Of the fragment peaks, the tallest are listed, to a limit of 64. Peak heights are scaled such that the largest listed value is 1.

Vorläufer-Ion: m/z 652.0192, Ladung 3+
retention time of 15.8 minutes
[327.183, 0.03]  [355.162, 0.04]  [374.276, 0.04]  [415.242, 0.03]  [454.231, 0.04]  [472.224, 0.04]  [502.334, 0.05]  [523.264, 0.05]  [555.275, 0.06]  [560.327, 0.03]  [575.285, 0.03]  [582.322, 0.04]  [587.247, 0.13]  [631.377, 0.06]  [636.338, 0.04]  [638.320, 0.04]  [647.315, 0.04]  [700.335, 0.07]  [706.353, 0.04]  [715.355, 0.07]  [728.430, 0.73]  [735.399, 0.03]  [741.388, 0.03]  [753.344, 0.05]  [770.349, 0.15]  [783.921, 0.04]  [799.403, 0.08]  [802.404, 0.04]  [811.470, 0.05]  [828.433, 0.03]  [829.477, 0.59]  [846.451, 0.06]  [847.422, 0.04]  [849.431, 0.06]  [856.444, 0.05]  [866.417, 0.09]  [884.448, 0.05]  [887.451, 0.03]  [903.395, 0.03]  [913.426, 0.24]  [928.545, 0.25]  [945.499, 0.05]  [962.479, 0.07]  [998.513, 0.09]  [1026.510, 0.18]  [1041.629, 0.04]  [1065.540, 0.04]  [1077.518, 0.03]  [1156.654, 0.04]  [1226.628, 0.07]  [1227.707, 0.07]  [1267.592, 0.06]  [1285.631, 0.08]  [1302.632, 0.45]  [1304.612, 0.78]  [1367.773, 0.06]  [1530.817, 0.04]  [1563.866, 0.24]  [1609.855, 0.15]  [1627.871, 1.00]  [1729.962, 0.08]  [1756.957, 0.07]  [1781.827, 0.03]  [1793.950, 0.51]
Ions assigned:
| m/z | ion |
|---|---|
| 355.16 | internal PEQ |
| 374.28 | y3 |
| 415.24 | y7++ |
| 454.23 | internal PEQV |
| 502.33 | y4 |
| 582.32 | internal PEQVK |
| 631.38 | y5 |
| 728.43 | y6 |
| 811.47 | y7-H2O |
| 829.48 | y7 |
| 913.43 | b8 |
| 928.55 | y8 |
| 998.51 | a9 |
| 1026.51 | b9 |
| 1041.63 | y9 |
| 1156.65 | y10 |
| 1226.63 | b11 |
First choice: [+27.9949]-WKPVGMADLVTPEQVKK
Certainty: fairly high, 85%
Formula: C89H144N22O25S
Calculated mass: 1953.0394 Da
Cleavages seen: 8 of 16
Source protein: Auxilin (Dnajc6, Q80TZ3)
Taxon: Mus musculus
Precursor neutral mass: 1953.036 Da
Order taken from the database: W1-A7, V15-K17

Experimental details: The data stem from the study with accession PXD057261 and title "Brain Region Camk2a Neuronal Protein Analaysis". Material from Mus musculus was analysed. Brain tissue sonicated in urea/SDS lysis buffer, lipid and nucleic acid removal, pre-clearing, enrichment of azide-labelled proteins on DBCO agarose beads, digestion, desalting; nanoElute C18 25 cm, 32 min gradient, timsTOF Pro DDA-PASEF. Sample details: extract: BONCAT-labelled protein enrichment (DBCO beads). The enzyme used for digestion was trypsin. Run on timsTOF Pro.